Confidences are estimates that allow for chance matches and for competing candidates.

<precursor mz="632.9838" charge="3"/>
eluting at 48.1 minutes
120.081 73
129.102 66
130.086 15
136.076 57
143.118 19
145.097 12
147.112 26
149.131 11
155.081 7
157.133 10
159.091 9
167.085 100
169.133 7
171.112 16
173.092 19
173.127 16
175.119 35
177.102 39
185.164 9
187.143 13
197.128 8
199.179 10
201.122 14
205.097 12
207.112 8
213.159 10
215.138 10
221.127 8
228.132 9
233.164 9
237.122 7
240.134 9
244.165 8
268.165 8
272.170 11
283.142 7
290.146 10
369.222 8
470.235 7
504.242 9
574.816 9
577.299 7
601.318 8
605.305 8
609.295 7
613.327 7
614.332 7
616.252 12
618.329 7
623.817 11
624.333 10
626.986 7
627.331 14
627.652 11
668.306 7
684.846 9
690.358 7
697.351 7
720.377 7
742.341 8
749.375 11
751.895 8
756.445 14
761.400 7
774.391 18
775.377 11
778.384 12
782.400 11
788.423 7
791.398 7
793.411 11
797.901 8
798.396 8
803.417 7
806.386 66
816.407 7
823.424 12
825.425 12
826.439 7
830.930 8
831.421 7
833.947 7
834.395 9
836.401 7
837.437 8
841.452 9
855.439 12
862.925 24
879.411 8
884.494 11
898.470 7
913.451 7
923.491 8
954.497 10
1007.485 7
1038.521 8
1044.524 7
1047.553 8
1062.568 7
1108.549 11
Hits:
  ATIGADFLTKEVM[Oxidation]VDDR (secure, 99%)
PTMs: oxidation on M13; Mass error: -0.2 ppm; Intensity explained: 24%; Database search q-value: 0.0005; Species: Homo sapiens; Observed mass: 1895.930 Da
Fragment annotation:
y1	175.119
y2	290.146
y4	504.242
y8	1007.485
y11 2+	684.846
y14 2+	806.386
y15 2+	862.925
y16 2+	913.451
b2	173.092
b13 2+	697.351
y14-CH4SO 2+	774.391
y15-CH4SO 2+	830.930
b2-H2O	155.081
b3-H2O	268.165
a2	145.097
p-H2O 3+	626.986
F immonium	120.081

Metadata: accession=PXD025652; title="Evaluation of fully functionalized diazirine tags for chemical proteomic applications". This sample is of Homo sapiens origin. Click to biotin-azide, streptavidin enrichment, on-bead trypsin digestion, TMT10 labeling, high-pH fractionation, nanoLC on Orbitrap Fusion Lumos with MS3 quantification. Protease: trypsin. The instrument was Orbitrap Fusion Lumos, and the fragmentation method was HCD.